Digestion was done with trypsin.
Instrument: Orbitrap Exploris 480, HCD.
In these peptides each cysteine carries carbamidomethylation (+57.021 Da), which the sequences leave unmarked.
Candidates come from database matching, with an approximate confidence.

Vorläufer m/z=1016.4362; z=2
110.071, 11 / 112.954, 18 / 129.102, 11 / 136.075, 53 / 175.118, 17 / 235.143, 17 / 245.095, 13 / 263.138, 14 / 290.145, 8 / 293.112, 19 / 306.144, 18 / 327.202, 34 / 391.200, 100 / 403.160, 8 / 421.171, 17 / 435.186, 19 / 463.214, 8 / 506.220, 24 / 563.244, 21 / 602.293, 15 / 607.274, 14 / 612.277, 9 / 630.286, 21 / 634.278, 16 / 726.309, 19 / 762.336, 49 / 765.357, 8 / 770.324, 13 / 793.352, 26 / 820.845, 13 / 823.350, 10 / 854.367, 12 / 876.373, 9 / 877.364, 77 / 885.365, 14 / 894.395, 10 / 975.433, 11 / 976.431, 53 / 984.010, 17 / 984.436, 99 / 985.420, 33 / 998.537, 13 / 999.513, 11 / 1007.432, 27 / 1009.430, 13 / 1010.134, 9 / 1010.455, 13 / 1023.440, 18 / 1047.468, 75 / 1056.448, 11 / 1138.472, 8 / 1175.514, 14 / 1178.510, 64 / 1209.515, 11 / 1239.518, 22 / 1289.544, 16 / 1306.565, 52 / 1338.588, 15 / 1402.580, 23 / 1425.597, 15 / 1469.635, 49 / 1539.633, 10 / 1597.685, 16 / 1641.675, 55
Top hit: AAYEQYQMAVDGAQSEDR (0.99)
Mods: none; Monoisotopic mass: 2030.8640 Da; Backbone bonds with an ion: 13 of 17; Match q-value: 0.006; Precursor neutral mass: 2030.858 Da
Peak annotations:
m/z 136.08: Y immonium
m/z 175.12: y1
m/z 290.15: y2
m/z 293.11: internal YE
m/z 306.14: b3
m/z 403.16: internal YEQ-H2O
m/z 421.17: internal YEQ
m/z 435.19: b4
m/z 506.22: y4
m/z 563.24: b5
m/z 634.28: y5
m/z 726.31: b6
m/z 762.34: y7
m/z 854.37: b7
m/z 877.36: y8
m/z 976.43: y9
m/z 1007.43: precursor-H2O²⁺
m/z 1047.47: y10
m/z 1056.45: b9
m/z 1178.51: y11
m/z 1289.54: y12-NH3
m/z 1306.57: y12
m/z 1469.64: y13
m/z 1597.69: y14